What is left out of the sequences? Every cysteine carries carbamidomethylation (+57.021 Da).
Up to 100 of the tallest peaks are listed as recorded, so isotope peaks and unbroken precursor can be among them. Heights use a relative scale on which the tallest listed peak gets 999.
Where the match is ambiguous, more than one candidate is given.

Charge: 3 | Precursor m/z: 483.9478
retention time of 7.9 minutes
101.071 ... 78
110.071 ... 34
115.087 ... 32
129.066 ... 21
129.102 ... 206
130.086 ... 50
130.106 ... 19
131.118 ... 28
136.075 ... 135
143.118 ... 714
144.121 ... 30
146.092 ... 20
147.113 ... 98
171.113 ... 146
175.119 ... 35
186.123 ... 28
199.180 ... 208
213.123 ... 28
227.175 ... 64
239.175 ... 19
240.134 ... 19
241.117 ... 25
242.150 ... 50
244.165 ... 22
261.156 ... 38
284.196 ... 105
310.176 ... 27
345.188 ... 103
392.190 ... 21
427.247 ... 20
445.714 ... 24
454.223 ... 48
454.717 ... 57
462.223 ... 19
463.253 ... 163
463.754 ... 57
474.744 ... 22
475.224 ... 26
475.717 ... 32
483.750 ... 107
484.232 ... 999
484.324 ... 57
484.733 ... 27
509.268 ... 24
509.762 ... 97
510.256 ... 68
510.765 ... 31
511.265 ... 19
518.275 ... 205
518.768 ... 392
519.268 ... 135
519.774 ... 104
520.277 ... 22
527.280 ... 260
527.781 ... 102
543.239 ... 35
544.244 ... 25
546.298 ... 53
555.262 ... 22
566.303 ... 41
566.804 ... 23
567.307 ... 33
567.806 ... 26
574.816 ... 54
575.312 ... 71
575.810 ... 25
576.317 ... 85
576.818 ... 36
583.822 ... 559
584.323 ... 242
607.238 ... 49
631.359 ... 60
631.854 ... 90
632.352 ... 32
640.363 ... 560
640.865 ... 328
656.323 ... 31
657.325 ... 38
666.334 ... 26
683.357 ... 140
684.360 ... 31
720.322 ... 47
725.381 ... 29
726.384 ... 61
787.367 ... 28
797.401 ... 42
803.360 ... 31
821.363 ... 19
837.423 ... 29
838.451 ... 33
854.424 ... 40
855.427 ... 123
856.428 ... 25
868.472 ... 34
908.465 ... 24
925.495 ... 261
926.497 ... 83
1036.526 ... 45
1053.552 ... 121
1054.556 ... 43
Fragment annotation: 101.071: Imm-Q, 110.071: Imm-H, 129.102: y(1)-H2O, 130.086: y(1)-NH3, 130.106: y(1)-H2O isotope, 143.118: a(2), 144.121: a(2) isotope, 147.113: y(1), 171.113: b(2), 186.123: internal-GK, 199.180: internal-II-CO, 227.175: internal-II, 242.150: internal-IQ, 261.156: y(2), 284.196: b(3), 427.247: y(11)³⁺, 463.253: y(8)²⁺, 463.754: y(8)²⁺ isotope, 518.275: y(9)-H2O²⁺, 518.768: y(9)-NH3²⁺, 519.268: y(9)-NH3²⁺ isotope, 519.774: y(9)-NH3²⁺ 2nd isotope, 520.277: y(9)-NH3²⁺ 3rd isotope, 527.280: y(9)²⁺, 527.781: y(9)²⁺ isotope, 546.298: y(4), 574.816: y(10)-H2O²⁺, 575.312: y(10)-NH3²⁺, 575.810: y(10)-NH3²⁺ isotope, 583.822: y(10)²⁺, 584.323: y(10)²⁺ isotope, 631.359: y(11)-H2O²⁺, 631.854: y(11)-NH3²⁺, 632.352: y(11)-NH3²⁺ isotope, 640.363: y(11)²⁺, 640.865: y(11)²⁺ isotope, 666.334: y(5)-NH3, 683.357: y(5), 684.360: y(5) isotope, 868.472: y(7), 908.465: y(8)-NH3, 925.495: y(8), 926.497: y(8) isotope, 1036.526: y(9)-NH3, 1053.552: y(9), 1054.556: y(9) isotope
Potential peptides: {"GIIIQGGKHRENK": "firm"}
PTMs: none
Molecular formula: C62H108N22O18
Calculated monoisotopic mass: 1448.8212 Da
Precursor error: +0.3 ppm
Share of listed intensity explained: 66%
Organism: Homo sapiens
Precursor neutral mass: 1448.822 Da
Residues whose order the peaks leave open: G1-I2, G7-K8, R10-E11

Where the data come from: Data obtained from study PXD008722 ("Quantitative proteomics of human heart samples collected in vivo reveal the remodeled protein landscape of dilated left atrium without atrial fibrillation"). Sampled organism(s): Homo sapiens. Sample conditions: material: right atrium biopsy; clinical group: mitral valve regurgitation; fraction: 1. Proteins were cut into peptides with trypsin. Tandem mass spectra were obtained on Q Exactive by means of HCD fragmentation.